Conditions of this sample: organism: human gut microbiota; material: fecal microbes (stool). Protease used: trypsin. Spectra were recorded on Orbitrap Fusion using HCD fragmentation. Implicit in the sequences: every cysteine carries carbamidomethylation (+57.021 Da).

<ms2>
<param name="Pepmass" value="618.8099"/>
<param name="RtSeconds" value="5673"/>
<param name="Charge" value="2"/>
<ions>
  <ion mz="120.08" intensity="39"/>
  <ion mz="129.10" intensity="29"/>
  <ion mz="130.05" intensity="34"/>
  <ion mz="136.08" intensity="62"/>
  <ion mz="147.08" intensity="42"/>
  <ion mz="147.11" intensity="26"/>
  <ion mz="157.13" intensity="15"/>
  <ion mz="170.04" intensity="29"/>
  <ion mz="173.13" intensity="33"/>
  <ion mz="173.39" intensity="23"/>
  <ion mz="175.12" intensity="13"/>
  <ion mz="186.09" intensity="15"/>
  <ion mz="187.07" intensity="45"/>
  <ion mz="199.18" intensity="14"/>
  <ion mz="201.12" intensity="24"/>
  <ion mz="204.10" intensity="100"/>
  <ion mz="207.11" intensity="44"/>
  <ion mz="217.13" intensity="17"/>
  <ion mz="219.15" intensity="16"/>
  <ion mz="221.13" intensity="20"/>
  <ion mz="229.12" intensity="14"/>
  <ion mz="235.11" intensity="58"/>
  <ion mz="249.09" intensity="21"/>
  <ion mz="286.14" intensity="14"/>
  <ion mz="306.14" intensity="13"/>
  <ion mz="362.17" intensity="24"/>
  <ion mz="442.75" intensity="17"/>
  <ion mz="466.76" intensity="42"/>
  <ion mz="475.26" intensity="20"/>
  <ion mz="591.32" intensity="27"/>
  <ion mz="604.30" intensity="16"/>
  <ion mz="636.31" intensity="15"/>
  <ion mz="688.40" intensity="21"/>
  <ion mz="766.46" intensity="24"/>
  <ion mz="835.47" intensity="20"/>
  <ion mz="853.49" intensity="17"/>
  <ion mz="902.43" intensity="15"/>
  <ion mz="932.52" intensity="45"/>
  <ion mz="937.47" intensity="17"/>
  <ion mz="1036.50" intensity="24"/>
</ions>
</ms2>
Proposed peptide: TM(ox)LLETGGTIGQ
ID confidence: tentative
Alternatives: TM(ox)LLETGGTLGQ (tentative)
Neutral mass: 1235.605 Da
Peak annotations (first sequence):
y1-17 130.05
y1 147.08
y2-18 186.09
y2-17 187.07
y2 204.10
b2 249.09
b3 362.17
b4 475.26
b5 604.30
b9-18 902.43